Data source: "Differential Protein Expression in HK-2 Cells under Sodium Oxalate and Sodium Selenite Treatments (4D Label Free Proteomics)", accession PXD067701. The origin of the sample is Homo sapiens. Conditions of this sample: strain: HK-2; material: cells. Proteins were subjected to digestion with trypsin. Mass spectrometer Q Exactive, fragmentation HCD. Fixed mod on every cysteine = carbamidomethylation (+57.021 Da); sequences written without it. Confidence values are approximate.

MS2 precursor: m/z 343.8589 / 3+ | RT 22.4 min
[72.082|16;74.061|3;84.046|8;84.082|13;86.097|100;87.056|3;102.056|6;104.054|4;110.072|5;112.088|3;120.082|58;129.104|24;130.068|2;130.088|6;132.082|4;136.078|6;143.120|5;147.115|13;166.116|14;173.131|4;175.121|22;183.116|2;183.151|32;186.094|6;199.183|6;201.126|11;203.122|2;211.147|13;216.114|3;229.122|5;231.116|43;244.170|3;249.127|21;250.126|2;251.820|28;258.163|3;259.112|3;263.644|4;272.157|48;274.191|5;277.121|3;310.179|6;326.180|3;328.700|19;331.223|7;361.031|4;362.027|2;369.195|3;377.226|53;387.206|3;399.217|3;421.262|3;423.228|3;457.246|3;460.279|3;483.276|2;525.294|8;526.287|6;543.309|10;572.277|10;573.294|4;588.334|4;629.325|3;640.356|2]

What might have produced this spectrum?
EFPLPDRR (98%)

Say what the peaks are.
y(1) at 175.121, y(2) at 331.223, y(2) 2+ at 166.116, y(4) at 543.309, y(4) 2+ at 272.157, y(5) 2+ at 328.700, y(6) 2+ at 377.226, y(6) 3+ at 251.820, b(2) at 277.121, y(4)-H2O at 525.294, y(4)-NH3 2+ at 263.644, b(2)-H2O at 259.112, a(1) at 102.056, a(2) at 249.127, int. PL-CO at 183.151, int. PL at 211.147, int. PDR at 369.195, int. PLPD at 423.228, imm E-H2O at 84.046, imm L/I at 86.097, imm R-NH3 at 112.088, imm F at 120.082